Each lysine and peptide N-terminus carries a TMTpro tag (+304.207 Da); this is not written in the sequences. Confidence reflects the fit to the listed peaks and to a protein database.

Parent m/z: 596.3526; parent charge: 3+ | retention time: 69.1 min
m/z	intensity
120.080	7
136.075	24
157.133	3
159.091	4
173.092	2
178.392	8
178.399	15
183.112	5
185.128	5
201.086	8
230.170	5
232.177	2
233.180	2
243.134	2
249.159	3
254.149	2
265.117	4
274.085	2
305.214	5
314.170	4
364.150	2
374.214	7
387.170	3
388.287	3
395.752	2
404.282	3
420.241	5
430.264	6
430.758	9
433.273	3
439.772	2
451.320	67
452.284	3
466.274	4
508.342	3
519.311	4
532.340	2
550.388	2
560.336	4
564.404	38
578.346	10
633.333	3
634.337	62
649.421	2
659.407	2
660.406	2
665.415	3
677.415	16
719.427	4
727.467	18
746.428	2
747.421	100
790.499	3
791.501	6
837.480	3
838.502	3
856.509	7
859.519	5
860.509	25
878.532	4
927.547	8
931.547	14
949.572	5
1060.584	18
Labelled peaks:
m/z 451.320: y1 +K
m/z 564.404: y2 +L
m/z 727.467: y3 +Y
m/z 856.509: y4 +E
m/z 927.547: y5 +A
m/z 420.241: b1 +D
m/z 519.311: b2 +V
m/z 634.337: b3 +D
m/z 747.421: b4 +I
m/z 860.509: b5 +I
m/z 931.547: b6 +A
m/z 1060.584: b7 +E
m/z 838.502: y4-H2O
m/z 719.427: a4
m/z 157.133: IA-CO internal
m/z 173.092: AE-CO internal
m/z 185.128: IA internal
m/z 201.086: AE internal
m/z 314.170: IAE internal
m/z 364.150: AEY internal
m/z 136.075: imm(Y)
m/z 305.214: whole tag
Best hit: DVDIIAEYLK
Match probability: 0.99
Chemical formula: C70[13C]14H137N13[15N]4O24; Intensity explained: 70%; Backbone bonds with an ion: 9 of 9; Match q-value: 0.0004; Measured neutral mass: 1786.036 Da

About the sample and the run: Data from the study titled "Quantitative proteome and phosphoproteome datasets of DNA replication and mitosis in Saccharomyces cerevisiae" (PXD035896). The origin of the sample is Saccharomyces cerevisiae. The digest was prepared with trypsin. The experiment used HCD for fragmentation.